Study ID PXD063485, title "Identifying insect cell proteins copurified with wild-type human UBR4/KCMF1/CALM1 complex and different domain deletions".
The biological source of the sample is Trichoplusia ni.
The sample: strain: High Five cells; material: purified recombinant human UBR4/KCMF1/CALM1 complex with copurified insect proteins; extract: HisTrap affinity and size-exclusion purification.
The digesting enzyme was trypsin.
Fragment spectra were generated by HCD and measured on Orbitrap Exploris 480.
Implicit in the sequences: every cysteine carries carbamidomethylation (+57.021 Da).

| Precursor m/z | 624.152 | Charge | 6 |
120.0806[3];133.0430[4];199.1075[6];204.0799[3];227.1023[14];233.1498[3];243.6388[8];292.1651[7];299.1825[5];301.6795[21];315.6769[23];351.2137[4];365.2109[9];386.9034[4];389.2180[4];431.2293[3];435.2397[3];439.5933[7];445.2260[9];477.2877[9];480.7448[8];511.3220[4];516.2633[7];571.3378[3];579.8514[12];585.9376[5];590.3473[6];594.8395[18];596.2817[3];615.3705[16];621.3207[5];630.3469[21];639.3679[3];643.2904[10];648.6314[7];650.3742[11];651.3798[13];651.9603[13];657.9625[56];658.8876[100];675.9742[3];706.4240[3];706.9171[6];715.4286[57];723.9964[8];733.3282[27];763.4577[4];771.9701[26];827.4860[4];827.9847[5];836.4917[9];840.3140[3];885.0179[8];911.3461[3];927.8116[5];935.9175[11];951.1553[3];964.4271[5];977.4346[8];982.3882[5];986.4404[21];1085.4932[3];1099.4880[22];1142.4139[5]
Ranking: {"AARPPHVCAACFRTCDTPELLSAHLLRHRQAK": 0.99}
Modifications: only the fixed ones; Theoretical neutral mass: 3738.8882 Da; Explained intensity: 79%; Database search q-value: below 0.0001; Protein: GDNF-inducible zinc finger protein 1-like (LOC113495557, A0A7E5VP96); Order taken from the database: A1-R3, P4-H6, F12-C15, L25-R27, H28-K32
Assigned peaks: 120.0806 = imm F | 133.0430 = imm C(cam) | 199.1075 = int TP | 227.1023 = int PE | 299.1825 = b3 | 315.6769 = b6++ | 351.2137 = int RPP | 365.2109 = b7++ | 386.9034 = y9+++ | 439.5933 = y11+++ | 445.2260 = b8++ | 477.2877 = y12+++ | 480.7448 = b9++ | 511.3220 = y8++ | 516.2633 = b10++ | 571.3378 = y9-NH3++ | 579.8514 = y9++ | 585.9376 = b15+++ | 590.3473 = y15+++ | 596.2817 = b11++ | 615.3705 = y10++ | 621.3207 = prec-NH3^6 | 630.3469 = b6 | 639.3679 = y5 | 650.3742 = y11-NH3++ | 657.9625 = b17+++ | 658.8876 = y11++ | 706.4240 = y12-H2O++ | 706.9171 = y12-NH3++ | 715.4286 = y12++ | 733.3282 = b19+++ | 763.4577 = y13-NH3++ | 771.9701 = y13++ | 827.4860 = y14-H2O++ | 827.9847 = y14-NH3++ | 836.4917 = y14++ | 885.0179 = y15++ | 935.9175 = b16++ | 951.1553 = y24+++ | 977.4346 = b17-H2O++ | 986.4404 = b17++ | 1099.4880 = b19++